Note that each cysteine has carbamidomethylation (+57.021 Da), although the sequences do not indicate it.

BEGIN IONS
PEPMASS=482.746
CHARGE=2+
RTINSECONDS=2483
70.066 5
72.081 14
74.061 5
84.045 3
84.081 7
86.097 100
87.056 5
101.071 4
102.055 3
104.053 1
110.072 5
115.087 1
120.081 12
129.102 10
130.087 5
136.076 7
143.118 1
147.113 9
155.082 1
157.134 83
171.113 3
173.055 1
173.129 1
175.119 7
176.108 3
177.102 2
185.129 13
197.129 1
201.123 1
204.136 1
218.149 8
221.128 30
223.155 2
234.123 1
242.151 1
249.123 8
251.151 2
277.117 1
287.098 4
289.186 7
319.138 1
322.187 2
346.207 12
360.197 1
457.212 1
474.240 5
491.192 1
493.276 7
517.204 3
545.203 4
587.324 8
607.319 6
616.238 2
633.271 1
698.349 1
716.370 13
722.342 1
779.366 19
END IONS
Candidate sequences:
1) TFELNGQR, probability 0.98
Modifications: none
Calculated monoisotopic mass: 963.4774 Da
Matched intensity: 44%
Cleavages seen: 5 of 7
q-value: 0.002
Order not shown by the fragments: T1-F2, G6-Q7
Interpreted peaks: 74.061 [a1], 84.045 [Imm-E-H2O], 86.097 [Imm-L/I], 87.056 [Imm-N], 101.071 [Imm-Q], 102.055 [Imm-E], 120.081 [Imm-F], 175.119 [y1], 221.128 [a2], 249.123 [b2], 277.117 [internal FE], 360.197 [y3], 457.212 [y4-NH3], 474.240 [y4], 587.324 [y5], 698.349 [y6-H2O], 716.370 [y6]

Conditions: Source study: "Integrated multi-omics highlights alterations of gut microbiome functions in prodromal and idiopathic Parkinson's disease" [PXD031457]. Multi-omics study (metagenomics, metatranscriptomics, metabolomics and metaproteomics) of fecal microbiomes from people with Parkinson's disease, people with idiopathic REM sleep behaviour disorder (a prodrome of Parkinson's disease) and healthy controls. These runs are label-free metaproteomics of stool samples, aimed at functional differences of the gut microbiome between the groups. The sample: organism: human gut metagenome; material: feces. The protease here was trypsin. For these measurements the instrument was Q Exactive HF.